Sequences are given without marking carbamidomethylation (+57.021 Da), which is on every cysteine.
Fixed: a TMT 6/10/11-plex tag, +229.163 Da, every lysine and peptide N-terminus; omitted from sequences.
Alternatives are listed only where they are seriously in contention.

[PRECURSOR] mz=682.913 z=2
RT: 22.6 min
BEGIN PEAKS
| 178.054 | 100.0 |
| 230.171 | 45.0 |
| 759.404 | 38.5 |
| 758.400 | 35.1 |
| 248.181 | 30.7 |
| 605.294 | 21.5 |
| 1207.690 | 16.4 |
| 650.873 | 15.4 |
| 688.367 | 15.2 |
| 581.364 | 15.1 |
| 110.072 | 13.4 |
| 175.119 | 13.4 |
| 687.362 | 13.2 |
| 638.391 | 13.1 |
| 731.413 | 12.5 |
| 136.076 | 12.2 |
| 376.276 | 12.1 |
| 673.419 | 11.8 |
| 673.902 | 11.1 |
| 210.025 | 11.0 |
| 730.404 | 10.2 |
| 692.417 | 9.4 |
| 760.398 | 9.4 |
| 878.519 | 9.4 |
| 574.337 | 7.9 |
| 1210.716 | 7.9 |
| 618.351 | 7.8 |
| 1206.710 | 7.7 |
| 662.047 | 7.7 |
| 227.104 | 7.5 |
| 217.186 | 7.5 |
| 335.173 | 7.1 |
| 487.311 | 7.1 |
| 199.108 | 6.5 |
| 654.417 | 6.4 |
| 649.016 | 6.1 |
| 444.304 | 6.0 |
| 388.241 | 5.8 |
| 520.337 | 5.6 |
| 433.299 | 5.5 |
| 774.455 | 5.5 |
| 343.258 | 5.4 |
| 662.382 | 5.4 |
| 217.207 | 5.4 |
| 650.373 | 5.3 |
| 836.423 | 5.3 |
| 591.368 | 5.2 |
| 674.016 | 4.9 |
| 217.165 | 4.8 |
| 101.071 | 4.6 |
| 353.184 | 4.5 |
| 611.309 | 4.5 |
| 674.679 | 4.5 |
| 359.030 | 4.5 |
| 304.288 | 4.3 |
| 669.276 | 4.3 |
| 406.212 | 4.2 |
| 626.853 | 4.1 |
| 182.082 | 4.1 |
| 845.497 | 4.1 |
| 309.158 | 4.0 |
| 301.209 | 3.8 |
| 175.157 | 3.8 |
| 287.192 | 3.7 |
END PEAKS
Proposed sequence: GTVSVTASGK (prob. 90%)
Chemical formula: C53[13C]8H107N13[15N]2O19; Matched intensity: 21%; Backbone bonds with an ion: 9 of 9; From protein: Plasminogen (Plg, Q01177); Observed mass: 1363.811 Da; Order taken from the database: none
Peak identities:
- tag ion, 230.171
- b_1, 287.192
- y_1, 376.276
- b_2, 388.241
- y_2, 433.299
- b_3, 487.311
- y_3, 520.337
- b_4, 574.337
- y_4, 591.368
- b_5, 673.419
- prec-H2O 2+, 673.902
- y_5, 692.417
- b_6, 774.455
- b_7, 845.497
- y_7, 878.519

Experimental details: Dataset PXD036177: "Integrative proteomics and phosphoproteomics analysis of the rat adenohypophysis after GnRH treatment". Organism of origin: Rattus norvegicus. Recorded for this sample: material: adenohypophysis; multiplexed conditions: negative control and GnRH (gonadorelin) treated. enzyme=trypsin. The instrument was Q Exactive HF, and the fragmentation method was HCD.